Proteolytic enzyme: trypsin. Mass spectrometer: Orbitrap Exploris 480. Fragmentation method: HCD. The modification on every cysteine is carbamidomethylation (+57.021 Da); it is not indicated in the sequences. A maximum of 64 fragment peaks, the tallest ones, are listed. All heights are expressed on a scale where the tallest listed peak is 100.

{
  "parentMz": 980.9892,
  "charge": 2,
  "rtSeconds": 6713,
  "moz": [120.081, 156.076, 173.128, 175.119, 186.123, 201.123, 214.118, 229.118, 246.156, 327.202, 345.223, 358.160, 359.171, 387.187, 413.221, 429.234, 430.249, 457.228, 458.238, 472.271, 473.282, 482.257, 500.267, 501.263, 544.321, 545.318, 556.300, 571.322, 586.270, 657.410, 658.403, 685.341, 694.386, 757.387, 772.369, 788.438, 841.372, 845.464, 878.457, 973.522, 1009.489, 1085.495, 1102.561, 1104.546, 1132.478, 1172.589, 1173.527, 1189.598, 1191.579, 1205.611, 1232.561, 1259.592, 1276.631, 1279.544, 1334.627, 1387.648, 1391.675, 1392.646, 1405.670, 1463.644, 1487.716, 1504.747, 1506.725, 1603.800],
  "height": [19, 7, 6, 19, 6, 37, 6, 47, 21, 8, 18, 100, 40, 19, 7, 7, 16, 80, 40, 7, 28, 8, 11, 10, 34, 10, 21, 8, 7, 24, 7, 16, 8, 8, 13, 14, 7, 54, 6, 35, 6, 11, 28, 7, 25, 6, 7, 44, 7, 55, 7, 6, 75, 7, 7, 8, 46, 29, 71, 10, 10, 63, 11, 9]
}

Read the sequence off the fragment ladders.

Precursor neutral mass is 1959.964 Da (m/z 980.9892, charge state 2+).

Series: y; read from: C-terminus; start: water plus a proton (19.018):
y1 175.119: +156.101 = R
y2 246.156: +71.037 = A
y3 345.223: +99.067 = V
y4 473.282: +128.059 = Q
y5 544.321: +71.039 = A
y6 657.410: +113.089 = L/I
y7 788.438: +131.028 = M
y8 845.464: +57.026 = G
y9 973.522: +128.058 = Q
y10 1102.561: +129.039 = E
y11 1189.598: +87.037 = S
y12 1276.631: +87.033 = S
y13 1405.670: +129.039 = E
y14 1504.747: +99.077 = V
y15 1603.800: +99.053 = V
Going from the last y ion to the whole peptide (MH+): 357.17 = a gap that this step does not resolve

b-ion series, N-terminus onward, starting at 1.007 (a proton):
b2 229.118: +228.111 = maybe D + L/I, or E + V, or M + P; order not shown
b3 358.160: +129.042 = E
b4 457.228: +99.068 = V
b5 556.300: +99.072 = V
b6 685.341: +129.041 = E
b7 772.369: +87.028 = S
b ion 1173.527: +401.158 = a gap that this step does not resolve

These singly charged ions give only part of the sequence: {228.111}EVVESSEQGMLAQVAR. I and L are not distinguished.

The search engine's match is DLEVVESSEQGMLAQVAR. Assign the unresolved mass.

The gap of 228.111 is DL, calculated 228.111.
Peptide mass: 1959.957 Da (calculated).

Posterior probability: 0.99
Fragment ions: 358.160 is b3; 457.228 is b4; 1276.631 is y12; 1405.670 is y13; 1504.747 is y14; 845.464 is y8; 229.118 is b2; 1189.598 is y11; 201.123 is a2; 973.522 is y9; 544.321 is y5; 473.282 is y4; 1102.561 is y10; 657.410 is y6; 246.156 is y2; 556.300 is b5; 175.119 is y1; 345.223 is y3; 685.341 is b6; 788.438 is y7; 772.369 is b7; 1487.716 is y14-NH3; 1603.800 is y15; 1387.648 is y13-H2O; 1173.527 is b11; 429.234 is a4; 1259.592 is y12-NH3